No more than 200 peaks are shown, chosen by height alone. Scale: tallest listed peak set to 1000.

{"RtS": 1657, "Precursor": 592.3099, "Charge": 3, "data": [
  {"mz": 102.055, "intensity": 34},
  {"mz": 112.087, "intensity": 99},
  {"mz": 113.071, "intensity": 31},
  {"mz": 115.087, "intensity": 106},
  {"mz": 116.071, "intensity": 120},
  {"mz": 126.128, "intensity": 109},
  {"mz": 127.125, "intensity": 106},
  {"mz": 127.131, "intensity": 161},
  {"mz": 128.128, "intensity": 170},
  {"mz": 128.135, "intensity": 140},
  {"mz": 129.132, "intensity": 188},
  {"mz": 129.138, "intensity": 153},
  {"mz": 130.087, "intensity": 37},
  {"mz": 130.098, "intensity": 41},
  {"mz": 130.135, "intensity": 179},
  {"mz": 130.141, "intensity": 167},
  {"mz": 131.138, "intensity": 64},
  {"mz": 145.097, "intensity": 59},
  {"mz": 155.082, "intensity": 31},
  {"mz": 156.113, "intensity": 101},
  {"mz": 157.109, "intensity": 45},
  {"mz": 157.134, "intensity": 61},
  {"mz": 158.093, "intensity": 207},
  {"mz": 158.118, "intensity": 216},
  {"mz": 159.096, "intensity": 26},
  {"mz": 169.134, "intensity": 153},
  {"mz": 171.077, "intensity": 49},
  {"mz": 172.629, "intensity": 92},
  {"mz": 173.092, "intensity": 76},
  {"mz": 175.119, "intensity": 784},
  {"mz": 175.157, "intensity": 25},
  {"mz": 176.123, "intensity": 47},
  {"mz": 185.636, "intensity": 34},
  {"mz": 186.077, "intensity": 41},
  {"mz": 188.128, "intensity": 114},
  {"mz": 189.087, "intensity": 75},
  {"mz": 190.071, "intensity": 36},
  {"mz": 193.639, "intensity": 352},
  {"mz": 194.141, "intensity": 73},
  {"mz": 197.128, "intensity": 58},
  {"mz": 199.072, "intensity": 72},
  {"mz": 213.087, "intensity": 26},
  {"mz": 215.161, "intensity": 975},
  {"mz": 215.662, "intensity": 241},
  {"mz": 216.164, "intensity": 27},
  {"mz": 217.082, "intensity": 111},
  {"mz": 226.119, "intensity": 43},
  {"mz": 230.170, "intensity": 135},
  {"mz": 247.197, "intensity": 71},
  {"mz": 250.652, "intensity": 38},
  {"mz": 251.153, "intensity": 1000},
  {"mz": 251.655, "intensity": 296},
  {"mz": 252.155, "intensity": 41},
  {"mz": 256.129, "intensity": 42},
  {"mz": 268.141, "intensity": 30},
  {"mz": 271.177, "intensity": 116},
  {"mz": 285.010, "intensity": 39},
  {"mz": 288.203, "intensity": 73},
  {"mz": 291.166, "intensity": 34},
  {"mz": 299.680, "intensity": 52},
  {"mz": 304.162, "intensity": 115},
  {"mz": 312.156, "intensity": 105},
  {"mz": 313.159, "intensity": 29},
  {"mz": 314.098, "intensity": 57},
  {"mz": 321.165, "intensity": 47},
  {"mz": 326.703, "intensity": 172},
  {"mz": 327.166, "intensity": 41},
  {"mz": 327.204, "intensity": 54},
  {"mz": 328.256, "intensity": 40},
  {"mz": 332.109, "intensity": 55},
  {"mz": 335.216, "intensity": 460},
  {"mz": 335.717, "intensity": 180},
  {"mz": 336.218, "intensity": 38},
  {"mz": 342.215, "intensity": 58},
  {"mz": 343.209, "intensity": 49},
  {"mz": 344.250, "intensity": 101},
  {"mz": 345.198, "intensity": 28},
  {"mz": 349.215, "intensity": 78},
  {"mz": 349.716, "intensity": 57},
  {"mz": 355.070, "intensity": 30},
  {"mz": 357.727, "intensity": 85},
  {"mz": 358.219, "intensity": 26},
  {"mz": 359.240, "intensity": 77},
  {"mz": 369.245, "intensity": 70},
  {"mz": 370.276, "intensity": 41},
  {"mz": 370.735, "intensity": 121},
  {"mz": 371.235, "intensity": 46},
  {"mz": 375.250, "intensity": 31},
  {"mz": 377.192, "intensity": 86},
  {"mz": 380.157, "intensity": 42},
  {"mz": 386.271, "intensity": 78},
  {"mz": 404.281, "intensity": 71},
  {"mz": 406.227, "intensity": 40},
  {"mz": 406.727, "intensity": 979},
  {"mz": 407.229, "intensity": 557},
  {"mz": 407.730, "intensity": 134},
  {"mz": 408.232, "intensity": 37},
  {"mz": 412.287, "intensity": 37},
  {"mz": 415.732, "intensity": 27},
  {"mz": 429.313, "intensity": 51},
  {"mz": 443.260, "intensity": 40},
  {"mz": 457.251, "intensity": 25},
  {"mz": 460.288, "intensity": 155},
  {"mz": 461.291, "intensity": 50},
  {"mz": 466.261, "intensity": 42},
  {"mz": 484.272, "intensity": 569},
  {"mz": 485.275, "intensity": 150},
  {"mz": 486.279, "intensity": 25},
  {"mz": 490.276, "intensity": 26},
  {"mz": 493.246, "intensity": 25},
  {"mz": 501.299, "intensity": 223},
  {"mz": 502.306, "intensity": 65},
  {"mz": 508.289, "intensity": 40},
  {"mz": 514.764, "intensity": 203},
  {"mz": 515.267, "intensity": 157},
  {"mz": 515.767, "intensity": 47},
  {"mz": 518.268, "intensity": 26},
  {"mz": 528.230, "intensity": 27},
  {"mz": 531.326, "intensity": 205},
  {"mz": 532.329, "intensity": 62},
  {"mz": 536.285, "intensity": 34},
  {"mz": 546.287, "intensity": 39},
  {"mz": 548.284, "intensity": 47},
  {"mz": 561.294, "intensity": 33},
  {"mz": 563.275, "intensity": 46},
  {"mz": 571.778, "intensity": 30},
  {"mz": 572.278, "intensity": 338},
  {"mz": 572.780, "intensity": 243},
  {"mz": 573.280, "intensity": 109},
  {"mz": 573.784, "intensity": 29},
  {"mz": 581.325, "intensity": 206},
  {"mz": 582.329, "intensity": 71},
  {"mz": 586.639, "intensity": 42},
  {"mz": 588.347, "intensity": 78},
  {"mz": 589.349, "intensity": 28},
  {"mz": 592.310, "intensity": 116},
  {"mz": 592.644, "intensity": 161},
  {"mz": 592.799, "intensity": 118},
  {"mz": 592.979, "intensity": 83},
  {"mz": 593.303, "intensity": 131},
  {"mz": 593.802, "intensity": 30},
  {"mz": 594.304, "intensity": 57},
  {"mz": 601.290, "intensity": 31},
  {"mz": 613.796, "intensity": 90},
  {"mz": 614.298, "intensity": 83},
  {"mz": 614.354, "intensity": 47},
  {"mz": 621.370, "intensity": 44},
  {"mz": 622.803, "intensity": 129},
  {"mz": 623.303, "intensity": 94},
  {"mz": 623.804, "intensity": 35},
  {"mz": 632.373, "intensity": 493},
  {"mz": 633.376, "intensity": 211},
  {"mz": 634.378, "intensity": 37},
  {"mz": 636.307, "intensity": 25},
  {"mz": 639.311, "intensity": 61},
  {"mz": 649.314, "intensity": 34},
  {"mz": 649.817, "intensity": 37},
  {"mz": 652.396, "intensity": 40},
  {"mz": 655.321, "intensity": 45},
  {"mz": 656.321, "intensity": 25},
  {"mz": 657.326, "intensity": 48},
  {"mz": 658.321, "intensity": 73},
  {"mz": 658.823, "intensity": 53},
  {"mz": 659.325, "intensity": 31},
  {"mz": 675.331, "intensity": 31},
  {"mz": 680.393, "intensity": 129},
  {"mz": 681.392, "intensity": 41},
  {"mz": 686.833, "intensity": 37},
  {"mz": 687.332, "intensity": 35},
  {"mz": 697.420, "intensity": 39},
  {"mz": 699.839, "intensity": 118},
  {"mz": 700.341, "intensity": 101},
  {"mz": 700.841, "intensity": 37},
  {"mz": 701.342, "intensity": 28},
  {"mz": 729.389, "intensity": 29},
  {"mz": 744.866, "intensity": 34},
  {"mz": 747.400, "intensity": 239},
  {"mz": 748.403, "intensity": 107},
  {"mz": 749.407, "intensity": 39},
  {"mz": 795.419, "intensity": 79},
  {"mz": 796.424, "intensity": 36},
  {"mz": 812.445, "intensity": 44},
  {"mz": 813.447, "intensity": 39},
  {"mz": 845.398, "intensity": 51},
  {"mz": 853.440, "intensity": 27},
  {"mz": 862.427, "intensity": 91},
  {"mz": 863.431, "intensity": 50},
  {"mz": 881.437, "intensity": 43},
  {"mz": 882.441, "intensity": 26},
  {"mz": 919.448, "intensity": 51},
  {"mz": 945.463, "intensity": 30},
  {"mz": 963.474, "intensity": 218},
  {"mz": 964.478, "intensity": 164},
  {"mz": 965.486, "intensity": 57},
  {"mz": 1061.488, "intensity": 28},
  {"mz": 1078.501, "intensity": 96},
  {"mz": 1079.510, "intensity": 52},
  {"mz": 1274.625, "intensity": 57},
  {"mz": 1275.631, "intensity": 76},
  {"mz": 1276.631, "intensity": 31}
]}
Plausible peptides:
1. [TMT6plex]-RDPVDTDDTATALR	high
Calculated monoisotopic mass: 1773.9060 Da; Matched intensity: 70%; Cleavages seen: 13 of 13; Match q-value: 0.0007; Organism: Mus musculus; Observed mass: 1773.908 Da
Peaks accounted for:
- immonium R-17, 112.087
- reporter ion, 126.128
- reporter ion, 127.125
- reporter ion, 127.131
- reporter ion, 128.128
- reporter ion, 128.135
- reporter ion, 129.132
- reporter ion, 129.138
- reporter ion, 130.135
- reporter ion, 130.141
- reporter ion, 131.138
- int(TA-28), 145.097
- int(TA-18), 155.082
- y1-18, 157.109
- y1-17, 158.093
- y1-17 M+1, 159.096
- int(PV-28), 169.134
- int(TA), 173.092
- y1, 175.119
- y1 M+1, 176.123
- int(DT-28), 189.087
- b1(2+), 193.639
- b1(2+) M+1, 194.141
- int(PV), 197.128
- int(DT-18), 199.072
- int(DP), 213.087
- int(DT), 217.082
- cleaved tag, 230.170
- b2(2+), 251.153
- b2(2+) M+1, 251.655
- b2(2+) M+2, 252.155
- y2-17, 271.177
- y2, 288.203
- b3-17(2+), 291.166
- b3(2+), 299.680
- int(DPV), 312.156
- int(DPV) M+1, 313.159
- int(DTD-18), 314.098
- int(DTD), 332.109
- y3-17, 342.215
- b4(2+), 349.215
- b4(2+) M+1, 349.716
- y3, 359.240
- b1, 386.271
- b5(2+), 406.727
- b5(2+) M+1, 407.229
- b5(2+) M+2, 407.730
- b5(2+) M+3, 408.232
- y4-17, 443.260
- b6(2+), 457.251
- y4, 460.288
- y4 M+1, 461.291
- b2-17, 484.272
- b2-17 M+1, 485.275
- b2-17 M+2, 486.279
- b2, 501.299
- b2 M+1, 502.306
- b7(2+), 514.764
- b7(2+) M+1, 515.267
- b7(2+) M+2, 515.767
- int(PVDTD), 528.230
- y5, 531.326
- y5 M+1, 532.329
- b8-18(2+), 563.275
- b8(2+), 572.278
- b8(2+) M+1, 572.780
- b8(2+) M+2, 573.280
- b8(2+) M+3, 573.784
- b3-17, 581.325
- b3-17 M+1, 582.329
- parent-17(3+), 586.639
- parent(3+), 592.310
- parent(3+) M+1, 592.644
- parent(3+) M+2, 592.979
- b9-18(2+), 613.796
- b9-18(2+) M+1, 614.298
- b9(2+), 622.803
- b9(2+) M+1, 623.303
- b9(2+) M+2, 623.804
- y6, 632.373
- y6 M+1, 633.376
- y6 M+2, 634.378
- b10-18(2+), 649.314
- b10-18(2+) M+1, 649.817
- b10(2+), 658.321
- b10(2+) M+1, 658.823
- b10(2+) M+2, 659.325
- b4-17, 680.393
- b4-17 M+1, 681.392
- b4, 697.420
- b11-18(2+), 699.839
- b11-18(2+) M+1, 700.341
- b11-18(2+) M+2, 700.841
- b11-18(2+) M+3, 701.342
- y7-18, 729.389
- y7, 747.400
- y7 M+1, 748.403
- y7 M+2, 749.407
- b5-17, 795.419
- b5-17 M+1, 796.424
- b5, 812.445
- b5 M+1, 813.447
- y8-17, 845.398
- y8, 862.427
- y8 M+1, 863.431
- y9-18, 945.463
- y9, 963.474
- y9 M+1, 964.478
- y9 M+2, 965.486
- y10, 1078.501
- y10 M+1, 1079.510
- y12, 1274.625
- y12 M+1, 1275.631
- y12 M+2, 1276.631

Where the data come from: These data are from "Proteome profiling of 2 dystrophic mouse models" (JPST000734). This one is from Mus musculus. Experimental condition: strain: C57BL/6 background; material: tibialis anterior muscle; health: mixed: healthy and Duchenne muscular dystrophy models; multiplexed genotypes: wild type, mdx, mdx52 (3 mice each); fraction: IEF fraction 21. Digested with trypsin. The measurements used Q Exactive as the mass spectrometer and HCD for fragmentation.